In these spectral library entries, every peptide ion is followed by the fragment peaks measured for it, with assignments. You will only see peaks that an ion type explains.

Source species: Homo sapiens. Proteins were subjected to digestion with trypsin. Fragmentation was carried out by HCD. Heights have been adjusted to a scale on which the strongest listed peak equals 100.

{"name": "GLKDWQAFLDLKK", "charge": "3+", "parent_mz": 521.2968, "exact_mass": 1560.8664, "mz": [101.071, 120.081, 129.102, 130.086, 143.118, 147.113, 159.091, 171.113, 191.117, 201.123, 219.112, 229.118, 233.164, 242.186, 257.195, 261.160, 275.207, 300.661, 302.113, 357.212, 376.185, 382.239, 388.291, 414.234, 503.319, 558.266, 572.315, 600.312, 616.401, 696.383, 728.370, 763.470, 782.380, 799.409, 834.507], "intensity": [11, 81, 100, 9, 47, 16, 14, 12, 8, 7, 7, 5, 9, 13, 4, 4, 19, 4, 4, 4, 14, 7, 18, 10, 24, 9, 4, 10, 33, 4, 8, 24, 5, 11, 22], "ion": ["Imm-Q", "Imm-F", "y(1)-H2O", "y(1)-NH3", "a(2)", "y(1)", "Imm-W", "b(2)", "internal AF-CO", "internal LD-CO", "internal AF", "internal LD", "internal FL-CO", "internal LK", "y(2)-H2O", "internal FL", "y(2)", "b(5) 2+", "internal DW", "internal LKD", "internal FLD", "y(6) 2+", "y(3)", "b(4)", "y(4)", "internal KDWQ", "a(5)", "b(5)", "y(5)", "y(11) 2+", "b(6)", "y(6)", "b(7)-NH3", "b(7)", "y(7)"]}
Chance of being right: 99%